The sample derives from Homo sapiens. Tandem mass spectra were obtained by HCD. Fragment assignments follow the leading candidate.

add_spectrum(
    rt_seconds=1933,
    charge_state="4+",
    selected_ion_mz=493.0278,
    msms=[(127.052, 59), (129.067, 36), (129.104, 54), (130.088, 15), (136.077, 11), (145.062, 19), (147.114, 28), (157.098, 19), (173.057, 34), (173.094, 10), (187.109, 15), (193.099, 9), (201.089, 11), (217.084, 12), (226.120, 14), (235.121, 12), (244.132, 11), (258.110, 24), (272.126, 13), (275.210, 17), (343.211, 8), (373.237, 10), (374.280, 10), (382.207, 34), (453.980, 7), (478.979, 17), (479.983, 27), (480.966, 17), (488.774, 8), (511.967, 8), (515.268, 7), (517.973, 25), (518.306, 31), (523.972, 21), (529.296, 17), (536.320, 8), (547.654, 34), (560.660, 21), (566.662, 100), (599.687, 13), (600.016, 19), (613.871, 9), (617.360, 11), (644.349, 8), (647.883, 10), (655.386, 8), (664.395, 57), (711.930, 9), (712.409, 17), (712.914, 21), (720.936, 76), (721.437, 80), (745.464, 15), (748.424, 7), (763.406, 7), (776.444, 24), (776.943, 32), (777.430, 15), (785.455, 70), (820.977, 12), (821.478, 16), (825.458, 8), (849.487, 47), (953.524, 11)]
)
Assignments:
y15+++ 566.662
y12++ iso1 721.437
y12++ 720.936
y13++ 785.455
y11++ 664.395
y1-H2O+ 129.104
y15++ 849.487
GA internal 129.067
y14+++ 547.654
b2+ 173.057
y13-NH3++ 776.943
y1+ 147.114
GAE internal 258.110
y13+++ 523.972
y16+++ iso1 600.016
a2+ 145.062
VG internal 157.098
y2+ 275.210
y14++ iso1 821.478
y1-NH3+ 130.088
y6+ 745.464
y16+++ 599.687
b3+ 272.126
y14++ 820.977
a3+ 244.132
AE internal 201.089
AE-CO internal 173.094
y6++ 373.237
y3+ 374.280
y12-H2O++ 711.930
y10++ 613.871
y11-H2O++ 655.386
prec-NH3++++ 488.774
Putative IDs:
#1 GDVGAELTRPLDKNEVKK [99%]
Formula: C84H145N25O29; Explained intensity: 65%; Bond coverage: 11 of 17; Organism: Homo sapiens; Neutral mass: 1968.082 Da; Stretches of unproven order: G1-D2, R9-D12, K13-E15